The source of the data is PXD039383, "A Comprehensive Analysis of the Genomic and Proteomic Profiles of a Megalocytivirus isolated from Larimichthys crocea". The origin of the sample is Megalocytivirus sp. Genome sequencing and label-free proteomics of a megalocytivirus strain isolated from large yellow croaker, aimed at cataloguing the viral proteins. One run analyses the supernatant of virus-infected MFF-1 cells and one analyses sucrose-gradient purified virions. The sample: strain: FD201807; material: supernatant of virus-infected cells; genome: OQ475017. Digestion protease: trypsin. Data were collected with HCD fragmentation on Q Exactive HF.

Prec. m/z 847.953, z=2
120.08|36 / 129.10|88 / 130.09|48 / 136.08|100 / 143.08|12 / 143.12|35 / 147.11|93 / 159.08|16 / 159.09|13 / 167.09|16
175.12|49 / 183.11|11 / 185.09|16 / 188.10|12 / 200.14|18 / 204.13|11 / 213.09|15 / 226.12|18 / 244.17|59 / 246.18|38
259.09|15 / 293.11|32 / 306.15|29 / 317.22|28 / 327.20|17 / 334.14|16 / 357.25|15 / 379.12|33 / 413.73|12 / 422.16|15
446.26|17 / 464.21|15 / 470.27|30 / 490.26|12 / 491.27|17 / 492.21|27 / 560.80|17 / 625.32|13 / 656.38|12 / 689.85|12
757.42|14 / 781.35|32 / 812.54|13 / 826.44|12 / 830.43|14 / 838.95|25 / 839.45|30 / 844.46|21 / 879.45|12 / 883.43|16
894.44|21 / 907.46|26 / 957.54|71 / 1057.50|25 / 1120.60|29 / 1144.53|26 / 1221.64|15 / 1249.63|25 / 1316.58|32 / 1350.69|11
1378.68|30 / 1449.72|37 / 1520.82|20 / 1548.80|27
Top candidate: RTE[Carbamidomethyl]VLTSLYEEAVK
Estimated confidence: fair, 65%
Observed mass: 1693.891 Da
Peak assignments: y1-H2O 129.10 | y1-NH3 130.09 | immonium Y 136.08 | y1 147.11 | y2 246.18 | internal EE 259.09 | internal YE 293.11 | y3 317.22 | b7-H2O++ 413.73 | internal YEE 422.16 | y4 446.26 | b8-H2O++ 470.27 | b9++ 560.80 | b10++ 625.32 | b5 656.38 | b11++ 689.85 | b6 757.42 | b7-H2O 826.44 | precursor-H2O++ 838.95 | precursor-NH3++ 839.45 | b7 844.46 | b8 957.54 | b9 1120.60 | b10 1249.63 | a11 1350.69 | b11 1378.68 | b12 1449.72 | b13 1548.80